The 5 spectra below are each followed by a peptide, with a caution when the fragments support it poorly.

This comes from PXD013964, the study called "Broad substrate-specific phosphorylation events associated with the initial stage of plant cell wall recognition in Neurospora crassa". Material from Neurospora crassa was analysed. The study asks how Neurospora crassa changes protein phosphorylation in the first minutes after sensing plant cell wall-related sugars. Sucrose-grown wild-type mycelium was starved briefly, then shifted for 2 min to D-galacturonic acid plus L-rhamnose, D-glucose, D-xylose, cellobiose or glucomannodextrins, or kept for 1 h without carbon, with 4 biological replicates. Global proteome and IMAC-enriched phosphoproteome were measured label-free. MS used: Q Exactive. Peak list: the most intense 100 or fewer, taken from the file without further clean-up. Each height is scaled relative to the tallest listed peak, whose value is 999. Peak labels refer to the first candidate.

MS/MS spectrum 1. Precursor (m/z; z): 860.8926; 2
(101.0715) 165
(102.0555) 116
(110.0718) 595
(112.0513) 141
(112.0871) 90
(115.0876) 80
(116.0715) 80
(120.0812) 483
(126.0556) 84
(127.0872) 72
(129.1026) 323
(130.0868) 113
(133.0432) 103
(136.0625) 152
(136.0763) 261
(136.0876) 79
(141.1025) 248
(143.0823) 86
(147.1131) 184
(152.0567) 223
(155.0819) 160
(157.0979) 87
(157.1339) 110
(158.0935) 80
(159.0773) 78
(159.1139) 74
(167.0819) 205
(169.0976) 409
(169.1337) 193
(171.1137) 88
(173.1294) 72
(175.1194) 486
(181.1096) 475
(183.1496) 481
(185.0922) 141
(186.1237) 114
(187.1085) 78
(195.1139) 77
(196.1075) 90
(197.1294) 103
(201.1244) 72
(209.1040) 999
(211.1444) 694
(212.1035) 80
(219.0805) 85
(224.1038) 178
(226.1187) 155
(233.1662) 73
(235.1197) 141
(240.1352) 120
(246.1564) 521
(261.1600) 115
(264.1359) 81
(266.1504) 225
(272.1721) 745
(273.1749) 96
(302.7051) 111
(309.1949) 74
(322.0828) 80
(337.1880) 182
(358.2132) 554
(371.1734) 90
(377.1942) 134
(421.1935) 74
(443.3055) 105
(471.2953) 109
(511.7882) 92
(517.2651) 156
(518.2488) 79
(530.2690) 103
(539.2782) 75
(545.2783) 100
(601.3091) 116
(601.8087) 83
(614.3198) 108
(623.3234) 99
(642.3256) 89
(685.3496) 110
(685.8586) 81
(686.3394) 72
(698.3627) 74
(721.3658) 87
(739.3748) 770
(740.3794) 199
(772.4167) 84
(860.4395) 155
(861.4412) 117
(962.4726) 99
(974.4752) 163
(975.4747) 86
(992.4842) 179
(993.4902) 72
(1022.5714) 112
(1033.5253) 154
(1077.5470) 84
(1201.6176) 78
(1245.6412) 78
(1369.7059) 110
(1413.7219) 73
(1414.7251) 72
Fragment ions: 175.1194 = y1 +R | 246.1564 = y2 +A | 642.3256 = y6 | 739.3748 = y7 +P | 211.1444 = b2 +PL | 358.2132 = b3 +F | 471.2953 = b4 +L | 158.0935 = y1-NH3 | 721.3658 = y7-H2O | 992.4842 = y10-H3PO4 | 183.1496 = a2 | 443.3055 = a4 | 371.1734 = int(LC[Carbamidomethyl]P) | 421.1935 = int(FLC[Carbamidomethyl]) | 518.2488 = int(FLC[Carbamidomethyl]P) | 112.0871 = R-NH3 immonium | 120.0812 = F immonium | 133.0432 = C(cam) immonium | 740.3794 = y7 M+1 | 993.4902 = y10-H3PO4 M+1
Assignment: PLFLC[Carbamidomethyl]PSS[Phospho]PPPSDAR - strong; alternatively PLFLC[Carbamidomethyl]PS[Phospho]SPPPSDAR - very weak
Too few site-determining ions to place the modification firmly.
Monoisotopic mass: 1719.7692 Da

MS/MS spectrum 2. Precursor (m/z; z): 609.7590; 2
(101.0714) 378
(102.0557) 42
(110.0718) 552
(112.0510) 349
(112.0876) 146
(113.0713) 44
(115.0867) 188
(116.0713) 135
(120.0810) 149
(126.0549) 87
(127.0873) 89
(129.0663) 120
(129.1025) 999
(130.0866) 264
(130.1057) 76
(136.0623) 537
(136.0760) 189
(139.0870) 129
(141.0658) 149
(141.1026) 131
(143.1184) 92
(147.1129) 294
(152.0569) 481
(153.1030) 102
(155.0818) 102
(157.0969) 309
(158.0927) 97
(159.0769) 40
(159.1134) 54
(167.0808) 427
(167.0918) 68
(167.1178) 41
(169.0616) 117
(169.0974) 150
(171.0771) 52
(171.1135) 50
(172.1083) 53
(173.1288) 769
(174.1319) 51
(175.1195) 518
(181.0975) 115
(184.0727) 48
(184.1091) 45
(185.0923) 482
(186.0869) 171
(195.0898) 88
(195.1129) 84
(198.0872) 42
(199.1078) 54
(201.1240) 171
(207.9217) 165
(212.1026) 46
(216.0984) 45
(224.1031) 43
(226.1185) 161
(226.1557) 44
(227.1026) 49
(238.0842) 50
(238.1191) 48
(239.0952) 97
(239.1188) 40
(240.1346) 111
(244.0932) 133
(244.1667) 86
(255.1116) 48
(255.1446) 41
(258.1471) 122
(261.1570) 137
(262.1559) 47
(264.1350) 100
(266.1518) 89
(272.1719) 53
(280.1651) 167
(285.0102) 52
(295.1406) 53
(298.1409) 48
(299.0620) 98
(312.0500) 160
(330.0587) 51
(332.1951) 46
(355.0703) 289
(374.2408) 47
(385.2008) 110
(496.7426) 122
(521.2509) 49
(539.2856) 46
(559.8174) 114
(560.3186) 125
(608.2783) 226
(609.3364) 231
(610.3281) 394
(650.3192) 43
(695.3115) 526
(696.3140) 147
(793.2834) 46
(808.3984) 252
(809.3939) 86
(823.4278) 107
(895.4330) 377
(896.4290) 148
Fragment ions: 175.1195 = y1 +R | 262.1559 = y2 +S | 793.2834 = y6 | 129.0663 = b2 +GA | 226.1185 = b3 +P | 158.0927 = y1-NH3 | 521.2509 = y4-H2O | 695.3115 = y6-H3PO4 | 808.3984 = y7-H3PO4 | 895.4330 = y8-H3PO4 | 496.7426 = y9-H3PO4++ | 295.1406 = b4-H2O | 101.0714 = a2 | 112.0876 = R-NH3 immonium | 136.0760 = Y immonium | 696.3140 = y6-H3PO4 M+1 | 809.3939 = y7-H3PO4 M+1 | 896.4290 = y8-H3PO4 M+1
Assignment: GAPSLS[Phospho]SYNSR - weak; alternatively GAPSLSSYNS[Phospho]R - very weak; alternatively GAPSLSS[Phospho]YNSR - very weak
Too few site-determining ions to place the modification firmly.

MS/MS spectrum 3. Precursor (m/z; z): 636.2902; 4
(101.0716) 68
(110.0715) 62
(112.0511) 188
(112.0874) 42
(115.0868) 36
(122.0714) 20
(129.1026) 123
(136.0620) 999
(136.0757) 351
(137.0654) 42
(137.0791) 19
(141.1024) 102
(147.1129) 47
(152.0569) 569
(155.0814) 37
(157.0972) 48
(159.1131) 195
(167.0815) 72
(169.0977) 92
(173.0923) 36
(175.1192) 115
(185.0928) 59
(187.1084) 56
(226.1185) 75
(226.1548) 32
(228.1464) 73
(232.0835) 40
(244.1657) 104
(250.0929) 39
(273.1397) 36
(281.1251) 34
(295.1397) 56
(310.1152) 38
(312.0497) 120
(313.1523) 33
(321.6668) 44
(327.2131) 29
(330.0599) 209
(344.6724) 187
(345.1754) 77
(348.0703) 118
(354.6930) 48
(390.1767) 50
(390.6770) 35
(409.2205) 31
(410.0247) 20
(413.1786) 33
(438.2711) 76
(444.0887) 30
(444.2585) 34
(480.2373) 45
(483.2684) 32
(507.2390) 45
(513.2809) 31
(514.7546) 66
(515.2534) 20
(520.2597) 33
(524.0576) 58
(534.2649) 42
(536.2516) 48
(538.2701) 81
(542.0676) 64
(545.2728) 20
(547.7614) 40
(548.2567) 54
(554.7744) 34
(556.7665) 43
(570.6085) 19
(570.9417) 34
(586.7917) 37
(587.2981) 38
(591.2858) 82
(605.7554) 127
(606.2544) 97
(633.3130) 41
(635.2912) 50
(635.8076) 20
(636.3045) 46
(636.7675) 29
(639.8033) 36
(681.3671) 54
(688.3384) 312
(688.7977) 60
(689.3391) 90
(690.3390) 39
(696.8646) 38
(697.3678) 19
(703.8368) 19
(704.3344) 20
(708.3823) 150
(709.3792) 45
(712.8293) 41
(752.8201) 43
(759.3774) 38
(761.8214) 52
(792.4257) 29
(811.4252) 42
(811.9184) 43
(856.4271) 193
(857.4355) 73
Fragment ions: no ion series assigned
Assignment: no confident match

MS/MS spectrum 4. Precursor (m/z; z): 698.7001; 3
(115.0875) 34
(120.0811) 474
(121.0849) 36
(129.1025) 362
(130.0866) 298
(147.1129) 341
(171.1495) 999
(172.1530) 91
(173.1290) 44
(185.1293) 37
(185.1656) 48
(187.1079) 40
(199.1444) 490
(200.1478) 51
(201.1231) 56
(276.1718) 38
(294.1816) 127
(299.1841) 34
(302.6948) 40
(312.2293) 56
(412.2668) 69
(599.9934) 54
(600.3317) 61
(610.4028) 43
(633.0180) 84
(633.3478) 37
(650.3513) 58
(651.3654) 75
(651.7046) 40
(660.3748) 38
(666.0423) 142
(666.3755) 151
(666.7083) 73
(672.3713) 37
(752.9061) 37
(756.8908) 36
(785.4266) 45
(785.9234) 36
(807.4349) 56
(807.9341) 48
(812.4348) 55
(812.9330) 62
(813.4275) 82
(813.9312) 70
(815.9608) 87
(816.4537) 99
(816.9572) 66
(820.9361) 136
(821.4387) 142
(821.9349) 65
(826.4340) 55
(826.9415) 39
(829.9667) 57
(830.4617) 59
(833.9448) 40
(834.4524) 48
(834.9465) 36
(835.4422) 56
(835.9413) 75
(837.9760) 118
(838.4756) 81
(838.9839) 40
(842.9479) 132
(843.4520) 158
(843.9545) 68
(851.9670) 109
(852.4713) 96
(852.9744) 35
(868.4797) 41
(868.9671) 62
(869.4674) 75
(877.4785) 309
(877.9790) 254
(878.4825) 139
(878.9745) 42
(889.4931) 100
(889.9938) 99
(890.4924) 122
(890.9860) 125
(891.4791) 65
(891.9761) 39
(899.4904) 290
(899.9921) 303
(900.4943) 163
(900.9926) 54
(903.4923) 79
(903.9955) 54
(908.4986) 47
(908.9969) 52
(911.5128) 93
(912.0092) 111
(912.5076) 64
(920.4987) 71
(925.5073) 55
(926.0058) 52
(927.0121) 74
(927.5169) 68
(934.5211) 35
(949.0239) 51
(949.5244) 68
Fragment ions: 147.1129 = y1 +K | 294.1816 = y2 +F | 650.3513 = y6 | 920.4987 = y9 +GGR | 199.1444 = b2 +VV | 312.2293 = b3 +I | 610.4028 = b6 +AAR | 129.1025 = y1-H2O | 130.0866 = y1-NH3 | 276.1718 = y2-H2O | 807.4349 = y16-H3PO4++ | 842.9479 = y17-H3PO4++ | 899.4904 = y18-H3PO4++ | 949.0239 = y19-H3PO4++ | 816.4537 = b17-H3PO4++ | 851.9670 = b18-H3PO4++ | 925.5073 = b19-H3PO4++ | 171.1495 = a2 | 666.0423 = precursor-H3PO4+++ | 185.1293 = int(IA) | 299.1841 = int(AAR) | 412.2668 = int(IAAR) | 120.0811 = F immonium | 121.0849 = F immonium M+1 | 172.1530 = a2 M+1 | 200.1478 = b2 M+1 | 666.3755 = precursor-H3PO4+++ M+1 | 666.7083 = precursor-H3PO4+++ M+2 | 807.9341 = y16-H3PO4++ M+1 | 816.9572 = b17-H3PO4++ M+1 | 843.4520 = y17-H3PO4++ M+1 | 843.9545 = y17-H3PO4++ M+2 | 852.4713 = b18-H3PO4++ M+1 | 852.9744 = b18-H3PO4++ M+2 | 899.9921 = y18-H3PO4++ M+1 | 900.4943 = y18-H3PO4++ M+2 | 900.9926 = y18-H3PO4++ M+3 | 926.0058 = b19-H3PO4++ M+1 | 949.5244 = y19-H3PO4++ M+1
Assignment: VVIAARPTS[Phospho]AQGGRPTSAFK - strong; alternatively VVIAARPT[Phospho]SAQGGRPTSAFK - very weak
Too few site-determining ions to place the modification firmly.
Monoisotopic mass: 2093.0783 Da

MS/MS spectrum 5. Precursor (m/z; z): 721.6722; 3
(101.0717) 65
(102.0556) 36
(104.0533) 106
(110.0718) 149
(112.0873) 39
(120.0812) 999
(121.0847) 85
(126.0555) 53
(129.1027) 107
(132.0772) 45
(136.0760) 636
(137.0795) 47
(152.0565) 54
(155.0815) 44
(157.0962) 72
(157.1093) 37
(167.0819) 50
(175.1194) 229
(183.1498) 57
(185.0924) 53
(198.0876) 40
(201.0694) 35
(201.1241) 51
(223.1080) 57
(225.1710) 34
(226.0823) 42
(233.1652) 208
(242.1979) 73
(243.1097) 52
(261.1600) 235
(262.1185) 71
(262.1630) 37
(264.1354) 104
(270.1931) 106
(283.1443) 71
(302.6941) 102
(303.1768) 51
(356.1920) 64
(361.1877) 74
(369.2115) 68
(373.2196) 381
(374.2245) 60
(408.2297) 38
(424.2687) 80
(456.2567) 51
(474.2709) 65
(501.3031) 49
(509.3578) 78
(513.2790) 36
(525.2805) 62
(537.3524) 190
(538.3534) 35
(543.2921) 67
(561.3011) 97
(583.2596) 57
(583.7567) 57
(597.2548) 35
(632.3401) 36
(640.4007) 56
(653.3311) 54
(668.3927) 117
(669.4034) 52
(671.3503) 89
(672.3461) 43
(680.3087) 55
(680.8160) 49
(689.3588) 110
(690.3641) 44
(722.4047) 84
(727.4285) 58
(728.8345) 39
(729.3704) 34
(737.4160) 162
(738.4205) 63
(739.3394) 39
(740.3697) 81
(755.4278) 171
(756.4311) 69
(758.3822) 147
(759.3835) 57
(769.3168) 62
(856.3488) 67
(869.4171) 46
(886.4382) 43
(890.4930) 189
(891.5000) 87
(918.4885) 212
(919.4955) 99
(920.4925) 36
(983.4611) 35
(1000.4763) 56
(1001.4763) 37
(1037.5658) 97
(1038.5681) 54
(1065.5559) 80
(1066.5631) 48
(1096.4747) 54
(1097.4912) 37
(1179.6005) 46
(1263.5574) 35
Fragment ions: 175.1194 = y1 +R | 373.2196 = y3 +PT | 474.2709 = y4 +T | 561.3011 = y5 +S | 632.3401 = y6 +A | 689.3588 = y7 +G | 270.1931 = b2 +RL | 424.2687 = b4 +PG | 537.3524 = b5 +I | 668.3927 = b6 +M | 755.4278 = b7 +S | 918.4885 = b8 +Y | 1065.5559 = b9 +F | 1179.6005 = b10 +N | 157.1093 = y1-H2O | 356.1920 = y3-NH3 | 456.2567 = y4-H2O | 543.2921 = y5-H2O | 671.3503 = y7-H2O | 758.3822 = y8-H3PO4 | 886.4382 = y9-H3PO4 | 1000.4763 = y10-H3PO4 | 737.4160 = b7-H2O | 369.2115 = b7-H2O++ | 728.8345 = b12-H2O++ | 242.1979 = a2 | 509.3578 = a5 | 640.4007 = a6 | 727.4285 = a7 | 890.4930 = a8 | 1037.5658 = a9 | 155.0815 = int(PG) | 243.1097 = int(NQ) | 262.1185 = int(FN) | 101.0717 = Q immonium | 104.0533 = M immonium | 112.0873 = R-NH3 immonium | 120.0812 = F immonium | 136.0760 = Y immonium | 121.0847 = F immonium M+1 | 137.0795 = Y immonium M+1 | 374.2245 = y3 M+1 | 538.3534 = b5 M+1 | 669.4034 = b6 M+1 | 672.3461 = y7-H2O M+1 | 690.3641 = y7 M+1 | 738.4205 = b7-H2O M+1 | 756.4311 = b7 M+1 | 759.3835 = y8-H3PO4 M+1 | 891.5000 = a8 M+1 | 919.4955 = b8 M+1 | 920.4925 = b8 M+2 | 1001.4763 = y10-H3PO4 M+1 | 1038.5681 = a9 M+1 | 1066.5631 = b9 M+1
Assignment: RLPGIMSYFNQS[Phospho]GASTPTR - strong
Monoisotopic mass: 2161.9980 Da